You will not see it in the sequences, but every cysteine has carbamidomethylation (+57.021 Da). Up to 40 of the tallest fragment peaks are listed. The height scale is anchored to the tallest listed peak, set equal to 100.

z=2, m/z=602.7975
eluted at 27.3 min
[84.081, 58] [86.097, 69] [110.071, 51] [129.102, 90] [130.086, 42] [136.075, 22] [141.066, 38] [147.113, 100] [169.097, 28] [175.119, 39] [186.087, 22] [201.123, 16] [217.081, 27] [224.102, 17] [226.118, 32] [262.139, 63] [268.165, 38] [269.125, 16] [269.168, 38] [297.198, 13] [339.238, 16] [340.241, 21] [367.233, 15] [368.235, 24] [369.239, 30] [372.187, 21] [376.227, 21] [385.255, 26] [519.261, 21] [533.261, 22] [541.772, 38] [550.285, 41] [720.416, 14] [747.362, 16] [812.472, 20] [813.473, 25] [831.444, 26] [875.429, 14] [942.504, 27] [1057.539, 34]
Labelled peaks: y1 at 147.11, y1-H2O at 129.10, immonium L/I at 86.10, immonium K-NH3 at 84.08, y1-NH3 at 130.09, b2 at 217.08, y6 at 747.36, y7 at 875.43
Interpretation: SEIQAEQDR[Deamidated]K 30%; else SEIQAEQ[Deamidated]DRK 15%
Same sequence; the site is what is uncertain.
Precursor neutral mass: 1203.580 Da

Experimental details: Sample species: Mus musculus. The sample: genotype: wild type. Digestion protease: trypsin. Which instrument and fragmentation? Q Exactive Plus and HCD.